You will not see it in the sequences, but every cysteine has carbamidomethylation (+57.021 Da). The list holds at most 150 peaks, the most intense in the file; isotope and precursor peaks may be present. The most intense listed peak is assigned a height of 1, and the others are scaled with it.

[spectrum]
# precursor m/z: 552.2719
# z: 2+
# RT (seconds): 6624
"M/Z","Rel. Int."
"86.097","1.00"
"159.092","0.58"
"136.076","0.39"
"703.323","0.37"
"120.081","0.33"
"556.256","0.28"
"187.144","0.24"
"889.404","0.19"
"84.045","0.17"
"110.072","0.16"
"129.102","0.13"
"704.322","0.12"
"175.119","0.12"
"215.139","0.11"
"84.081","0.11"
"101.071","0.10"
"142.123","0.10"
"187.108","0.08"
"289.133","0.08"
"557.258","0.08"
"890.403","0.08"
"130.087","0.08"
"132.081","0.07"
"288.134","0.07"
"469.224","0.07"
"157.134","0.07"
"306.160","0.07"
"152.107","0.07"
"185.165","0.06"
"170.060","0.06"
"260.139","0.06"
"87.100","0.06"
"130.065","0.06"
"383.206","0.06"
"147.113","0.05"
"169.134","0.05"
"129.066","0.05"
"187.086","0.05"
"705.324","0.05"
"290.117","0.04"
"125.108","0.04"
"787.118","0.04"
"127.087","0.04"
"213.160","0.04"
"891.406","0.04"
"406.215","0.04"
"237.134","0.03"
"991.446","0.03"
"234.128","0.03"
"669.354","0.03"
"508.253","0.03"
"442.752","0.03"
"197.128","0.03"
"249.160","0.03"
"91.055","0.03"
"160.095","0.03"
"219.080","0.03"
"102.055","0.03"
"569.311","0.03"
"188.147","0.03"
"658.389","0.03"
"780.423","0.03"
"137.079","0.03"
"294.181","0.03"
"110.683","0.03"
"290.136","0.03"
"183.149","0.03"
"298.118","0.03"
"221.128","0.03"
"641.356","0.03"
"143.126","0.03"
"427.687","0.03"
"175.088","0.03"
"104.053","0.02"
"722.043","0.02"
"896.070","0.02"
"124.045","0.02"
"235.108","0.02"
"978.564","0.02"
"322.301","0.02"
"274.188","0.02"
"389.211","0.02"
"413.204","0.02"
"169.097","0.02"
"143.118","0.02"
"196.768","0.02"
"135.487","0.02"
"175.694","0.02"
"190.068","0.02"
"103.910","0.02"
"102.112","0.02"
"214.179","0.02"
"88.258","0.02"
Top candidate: LTWFSYMR
ID confidence: 0.99
Mods: none | Elemental formula: C53H74N12O12S | Precursor mass error: +2.0 ppm | Explained intensity: 62% | From protein: Soluble calcium-activated nucleotidase 1 (cant1a, A0A8C4HDH8) | Species: Dicentrarchus labrax | Precursor neutral mass: 1102.529 Da
What each peak is:
  175.119 y1+
  306.160 y2+
  469.224 y3+
  556.256 y4+
  703.323 y5+
  889.404 y6+
  215.139 b2+
  289.133 y2-NH3+
  197.128 b2-H2O+
  383.206 b3-H2O+
  187.144 a2+
  235.108 internal-FS
  260.139 internal-TW-CO
  288.134 internal-TW
  86.097 imm L/I
  104.053 imm M
  120.081 imm F
  136.076 imm Y
  159.092 imm W
  87.100 imm L/I isotope
  137.079 imm Y isotope
  160.095 imm W isotope
  188.147 a2+ isotope
  290.136 y2-NH3+ isotope
  557.258 y4+ isotope
  704.322 y5+ isotope
  705.324 y5+ 2nd isotope
  890.403 y6+ isotope
  891.406 y6+ 2nd isotope

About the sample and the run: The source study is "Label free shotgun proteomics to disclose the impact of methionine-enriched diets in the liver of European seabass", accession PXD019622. The sample is from Dicentrarchus labrax. The sample: material: liver; time: 85 days of feeding. The digestion used trypsin. Mass spectrometer used: Q Exactive.